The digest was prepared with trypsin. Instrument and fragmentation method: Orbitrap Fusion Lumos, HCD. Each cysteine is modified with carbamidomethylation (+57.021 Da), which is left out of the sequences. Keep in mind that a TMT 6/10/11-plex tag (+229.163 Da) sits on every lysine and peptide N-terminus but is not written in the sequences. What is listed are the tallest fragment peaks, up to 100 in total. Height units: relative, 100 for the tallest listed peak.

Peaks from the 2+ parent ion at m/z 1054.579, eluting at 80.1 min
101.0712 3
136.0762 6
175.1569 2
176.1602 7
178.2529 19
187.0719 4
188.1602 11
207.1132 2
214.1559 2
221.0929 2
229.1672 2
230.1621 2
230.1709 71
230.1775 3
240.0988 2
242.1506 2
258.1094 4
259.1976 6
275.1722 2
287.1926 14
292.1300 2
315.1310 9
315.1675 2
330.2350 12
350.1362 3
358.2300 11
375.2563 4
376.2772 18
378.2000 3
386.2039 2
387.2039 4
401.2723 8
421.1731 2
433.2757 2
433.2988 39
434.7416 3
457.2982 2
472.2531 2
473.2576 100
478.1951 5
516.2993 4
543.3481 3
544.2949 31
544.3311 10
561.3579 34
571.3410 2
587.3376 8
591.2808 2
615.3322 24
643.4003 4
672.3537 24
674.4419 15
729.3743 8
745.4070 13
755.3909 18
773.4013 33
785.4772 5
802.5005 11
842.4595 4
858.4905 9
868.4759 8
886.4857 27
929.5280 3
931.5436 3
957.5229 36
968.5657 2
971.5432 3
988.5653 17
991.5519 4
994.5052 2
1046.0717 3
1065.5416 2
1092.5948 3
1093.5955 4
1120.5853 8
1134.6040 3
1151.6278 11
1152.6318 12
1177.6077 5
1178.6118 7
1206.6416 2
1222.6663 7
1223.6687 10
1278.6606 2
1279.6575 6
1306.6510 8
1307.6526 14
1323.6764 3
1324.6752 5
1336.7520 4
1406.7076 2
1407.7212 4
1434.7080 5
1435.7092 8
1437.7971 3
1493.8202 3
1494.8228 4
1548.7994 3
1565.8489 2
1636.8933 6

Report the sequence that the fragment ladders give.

With a charge of 2+, the precursor at m/z 1054.579 amounts to 2107.143 Da as a neutral molecule.

Start at 19.018 (water plus a proton) and follow the y series from the C-terminus:
y1 376.2772: +357.2594 = K(+229.16)
y2 433.2988: +57.0216 = G
y3 561.3579: +128.0591 = Q
y4 674.4419: +113.0840 = L/I
y5 802.5005: +128.0586 = Q
y6 931.5436: +129.0431 = E
y7 988.5653: +57.0217 = G
y8 1151.6278: +163.0625 = Y
y9 1222.6663: +71.0385 = A
y? 1493.8202: +271.1539 = a gap, not read here
MH+ minus the last y ion: 614.33 = a gap, not read here

Reading the b ions from the N-terminus, with a proton (1.007) as the start:
b1 287.1926: +286.1853 = G with the terminal +229.16
b2 358.2300: +71.0374 = A
b3 473.2576: +115.0276 = D
b4 544.2949: +71.0373 = A
b5 615.3322: +71.0373 = A
b6 672.3537: +57.0215 = G
b7 773.4013: +101.0476 = T
b8 886.4857: +113.0844 = L/I
b9 957.5229: +71.0372 = A
b10 1120.5853: +163.0624 = Y
b11 1177.6077: +57.0224 = G
b12 1306.6510: +129.0433 = E
b13 1434.7080: +128.0570 = Q

Answer: the peptide is GADAAGTLAYGEQIQGK, with calculated mass 2107.132 Da. These steps cannot tell L from I.

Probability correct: 99%
Fragment annotation:
376.28 → y1+
433.30 → y2+
561.36 → y3+
674.44 → y4+
802.50 → y5+
931.54 → y6+
988.57 → y7+
1151.63 → y8+
1222.67 → y9+
1493.82 → y12+
287.19 → b1+
358.23 → b2+
473.26 → b3+
544.29 → b4+
615.33 → b5+
672.35 → b6+
773.40 → b7+
886.49 → b8+
957.52 → b9+
1120.59 → b10+
1177.61 → b11+
1306.65 → b12+
1434.71 → b13+
543.35 → y3-H2O+
544.33 → y3-NH3+
785.48 → y5-NH3+
971.54 → y7-NH3+
1134.60 → y8-NH3+
755.39 → b7-H2O+
868.48 → b8-H2O+
259.20 → a1+
330.24 → a2+
516.30 → a4+
587.34 → a5+
745.41 → a7+
858.49 → a8+
929.53 → a9+
1092.59 → a10+
1278.66 → a12+
1406.71 → a13+
1046.07 → precursor-NH3++
187.07 → internal AD
214.16 → internal QI-CO
221.09 → internal YG
240.10 → internal EQ-H2O
242.15 → internal QI
258.11 → internal EQ
292.13 → internal AYG
315.13 → internal GEQ
350.14 → internal YGE
421.17 → internal AYGE
478.20 → internal YGEQ
101.07 → Imm-Q
136.08 → Imm-Y
230.17 → tag ion
1093.60 → a10+ 13C
1152.63 → y8+ 13C
1178.61 → b11+ 13C
1494.82 → y12+ 13C